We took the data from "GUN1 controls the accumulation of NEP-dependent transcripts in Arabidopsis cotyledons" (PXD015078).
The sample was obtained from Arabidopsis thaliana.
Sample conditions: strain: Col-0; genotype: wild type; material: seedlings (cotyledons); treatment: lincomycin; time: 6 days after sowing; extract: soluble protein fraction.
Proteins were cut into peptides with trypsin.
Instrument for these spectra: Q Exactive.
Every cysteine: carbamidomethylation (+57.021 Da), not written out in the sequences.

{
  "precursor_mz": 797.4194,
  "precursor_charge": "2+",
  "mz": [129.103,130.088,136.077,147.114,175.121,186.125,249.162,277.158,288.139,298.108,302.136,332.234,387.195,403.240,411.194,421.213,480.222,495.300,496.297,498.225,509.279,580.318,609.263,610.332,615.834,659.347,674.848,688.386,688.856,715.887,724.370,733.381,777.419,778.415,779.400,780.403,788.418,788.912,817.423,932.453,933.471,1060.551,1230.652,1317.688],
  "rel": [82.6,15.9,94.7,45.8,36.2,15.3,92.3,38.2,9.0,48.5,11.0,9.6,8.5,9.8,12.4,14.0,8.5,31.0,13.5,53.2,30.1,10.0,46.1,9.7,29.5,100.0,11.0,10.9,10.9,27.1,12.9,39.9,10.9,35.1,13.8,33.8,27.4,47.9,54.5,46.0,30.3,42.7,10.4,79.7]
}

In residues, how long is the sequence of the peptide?
The peptide is 14 residues long.

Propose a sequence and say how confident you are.
YLSGLKDERENAAK, very high

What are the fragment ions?
129.103 (y(1)-H2O); 130.088 (y(1)-NH3); 136.077 (imm. Y); 147.114 (y(1)); 249.162 (a(2)); 277.158 (b(2)); 403.240 (y(4)); 421.213 (b(4)); 615.834 (y(11)++); 659.347 (y(12)++); 688.386 (y(6)); 688.856 (b(12)++); 715.887 (y(13)++); 724.370 (b(13)++); 777.419 (b(7)); 788.418 (precursor-H2O++); 788.912 (precursor-NH3++); 817.423 (y(7)); 932.453 (y(8)); 1060.551 (y(9)); 1230.652 (y(11)); 1317.688 (y(12))